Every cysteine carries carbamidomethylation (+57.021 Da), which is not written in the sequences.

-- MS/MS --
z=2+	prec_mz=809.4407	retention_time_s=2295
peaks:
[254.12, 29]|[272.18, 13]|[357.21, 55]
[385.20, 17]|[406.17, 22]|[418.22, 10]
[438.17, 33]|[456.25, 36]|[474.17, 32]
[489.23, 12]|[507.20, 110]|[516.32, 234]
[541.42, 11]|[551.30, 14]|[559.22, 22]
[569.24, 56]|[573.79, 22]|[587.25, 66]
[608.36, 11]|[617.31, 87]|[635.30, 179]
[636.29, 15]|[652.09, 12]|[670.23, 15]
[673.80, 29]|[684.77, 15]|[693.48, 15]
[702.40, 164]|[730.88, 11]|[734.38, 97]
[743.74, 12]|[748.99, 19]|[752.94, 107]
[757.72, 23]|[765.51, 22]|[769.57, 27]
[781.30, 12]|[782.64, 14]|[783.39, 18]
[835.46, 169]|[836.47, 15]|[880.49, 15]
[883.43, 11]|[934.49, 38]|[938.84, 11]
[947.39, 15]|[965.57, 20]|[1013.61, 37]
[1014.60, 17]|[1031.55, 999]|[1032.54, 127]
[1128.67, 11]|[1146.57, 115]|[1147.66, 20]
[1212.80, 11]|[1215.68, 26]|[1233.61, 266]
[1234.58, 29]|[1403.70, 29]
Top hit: LTGISDPVTVKTSGSR
Match probability: 99%
PTMs: none
Formula: C68H120N20O25
Explained intensity: 87%
Bonds covered: 12 of 15
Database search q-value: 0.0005
Order taken from the database: S13-R16
Assignments:
ion	m/z
b(3)-H2O	254.12
a(4)	357.21
y(4)	406.17
y(5)	507.20
y(10)++	516.32
a(6)	559.22
b(6)-H2O	569.24
y(11)++	573.79
b(6)	587.25
y(6)-H2O or y(12)++	617.31
y(6)	635.30
y(6) 13C	636.29
y(13)++	673.80
y(14)++	702.40
y(7)	734.38
y(15)++	752.94
b(8)-H2O	765.51
b(8)	783.39
y(8)	835.46
y(8) 13C	836.47
y(9)	934.49
y(10)-H2O	1013.61
y(10)	1031.55
y(10) 13C	1032.54
y(11)	1146.57
y(11) 13C	1147.66
y(12)-H2O	1215.68
y(12)	1233.61
y(12) 13C	1234.58
y(14)	1403.70

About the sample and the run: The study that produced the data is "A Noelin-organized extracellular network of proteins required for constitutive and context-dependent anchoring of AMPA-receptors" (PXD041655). The study covers Mus musculus and Rattus norvegicus. The protease used was trypsin. The spectra were recorded with CID fragmentation. Fragment tolerance: 0.5 m/z.